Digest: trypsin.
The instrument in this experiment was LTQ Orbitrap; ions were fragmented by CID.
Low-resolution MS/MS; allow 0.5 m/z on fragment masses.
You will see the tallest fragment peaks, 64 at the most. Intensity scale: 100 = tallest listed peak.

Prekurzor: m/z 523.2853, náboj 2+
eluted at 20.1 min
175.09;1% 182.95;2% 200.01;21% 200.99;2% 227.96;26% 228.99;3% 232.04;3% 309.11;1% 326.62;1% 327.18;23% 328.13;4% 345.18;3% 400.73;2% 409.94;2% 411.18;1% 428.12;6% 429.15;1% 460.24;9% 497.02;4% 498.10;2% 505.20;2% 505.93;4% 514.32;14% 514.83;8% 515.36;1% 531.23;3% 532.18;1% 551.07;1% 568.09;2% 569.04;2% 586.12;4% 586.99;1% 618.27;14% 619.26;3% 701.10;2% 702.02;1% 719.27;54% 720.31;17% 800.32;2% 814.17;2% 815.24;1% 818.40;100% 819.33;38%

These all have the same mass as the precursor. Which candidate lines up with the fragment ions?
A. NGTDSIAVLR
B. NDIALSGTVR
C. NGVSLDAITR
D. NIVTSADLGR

Answer: D

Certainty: 99%
Peak assignments:
y1	175.09
y2	232.04
y3	345.18
y4	460.24
y5	531.23
y6	618.27
y7	719.27
y8	818.40
b2	227.96
b4	428.12
b6	586.12
a2	200.01
b3 or y3-H2O	327.18
p-H2O++	514.32
b4 isotope	429.15
y5 isotope	532.18
b6 isotope	586.99
y6 isotope	619.26
y7 isotope	720.31
y8 isotope	819.33